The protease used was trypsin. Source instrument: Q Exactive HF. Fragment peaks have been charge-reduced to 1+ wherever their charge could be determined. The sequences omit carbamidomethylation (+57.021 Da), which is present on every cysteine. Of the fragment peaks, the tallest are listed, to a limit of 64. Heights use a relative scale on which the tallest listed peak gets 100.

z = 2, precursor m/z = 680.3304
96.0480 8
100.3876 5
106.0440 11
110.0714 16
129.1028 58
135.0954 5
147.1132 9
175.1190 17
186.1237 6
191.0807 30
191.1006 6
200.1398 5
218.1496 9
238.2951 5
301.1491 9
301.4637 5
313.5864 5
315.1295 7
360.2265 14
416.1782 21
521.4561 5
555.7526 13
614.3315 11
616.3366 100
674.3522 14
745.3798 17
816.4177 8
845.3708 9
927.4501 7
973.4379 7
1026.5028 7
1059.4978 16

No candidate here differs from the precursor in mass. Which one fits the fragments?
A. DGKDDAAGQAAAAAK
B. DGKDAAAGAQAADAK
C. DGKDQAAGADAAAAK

Answer: C

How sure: 0.99
Peak labels: 129.10 = y1-H2O; 416.18 = b4; 745.38 = y9; 1059.50 = y12; 360.23 = y4; 674.35 = y8; 147.11 = y1; 301.15 = b3; 218.15 = y2; 816.42 = y10; 315.13 = int. DQA; 927.45 = y11-NH3; 200.14 = y2-H2O